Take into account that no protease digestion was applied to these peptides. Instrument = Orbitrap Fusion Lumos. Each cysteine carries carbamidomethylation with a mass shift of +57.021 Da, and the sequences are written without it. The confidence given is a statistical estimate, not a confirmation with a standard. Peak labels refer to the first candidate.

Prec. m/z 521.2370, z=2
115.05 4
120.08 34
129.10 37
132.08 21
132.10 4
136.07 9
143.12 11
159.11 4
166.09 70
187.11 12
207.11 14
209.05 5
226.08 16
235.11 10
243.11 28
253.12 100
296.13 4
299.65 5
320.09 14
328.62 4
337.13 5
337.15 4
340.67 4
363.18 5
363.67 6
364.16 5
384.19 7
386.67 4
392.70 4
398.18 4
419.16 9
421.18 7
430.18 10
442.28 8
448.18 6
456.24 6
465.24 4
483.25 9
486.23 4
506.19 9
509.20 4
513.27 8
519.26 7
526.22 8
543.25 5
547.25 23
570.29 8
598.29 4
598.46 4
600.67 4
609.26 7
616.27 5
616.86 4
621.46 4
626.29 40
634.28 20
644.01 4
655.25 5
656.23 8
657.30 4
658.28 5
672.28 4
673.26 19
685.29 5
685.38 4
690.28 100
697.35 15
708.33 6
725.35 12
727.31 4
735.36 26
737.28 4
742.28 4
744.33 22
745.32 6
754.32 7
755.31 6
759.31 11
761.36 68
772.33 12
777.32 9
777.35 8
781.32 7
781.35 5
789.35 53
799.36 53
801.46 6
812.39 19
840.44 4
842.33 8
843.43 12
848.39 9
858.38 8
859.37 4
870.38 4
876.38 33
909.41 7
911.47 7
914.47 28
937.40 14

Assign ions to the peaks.
120.08	immonium F
159.11	internal VS-CO
166.09	y1
187.11	internal VS
226.08	b2-NH3
235.11	y2-H2O
243.11	b2
253.12	y2
320.09	internal DGM(+15.99)
337.13	b6-NH3 2+
386.67	b7-NH3 2+
419.16	internal DGM(+15.99)V
430.18	b8-NH3 2+
448.18	internal KDGM(+15.99)
486.23	b4
526.22	b5-NH3
543.25	b5
626.29	b6-CH4SO
672.28	b6-H2O
673.26	b6-NH3
690.28	b6
725.35	b7-CH4SO
735.36	y7-CH4SO
761.36	a7
772.33	b7-NH3
781.35	y7-H2O
789.35	b7
799.36	y7
812.39	b8-CH4SO
848.39	a8
858.38	b8-H2O
876.38	b8
909.41	y8-H2O

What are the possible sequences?
NQKDGM(+15.99)VSF (99%)

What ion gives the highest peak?
m/z 690.28 represents b6, namely the first 6 residues (NQKDGM), charge 1+.

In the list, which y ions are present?
y1, y2 and y7.

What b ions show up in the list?
b2, b4, b5, b6, b7 and b8.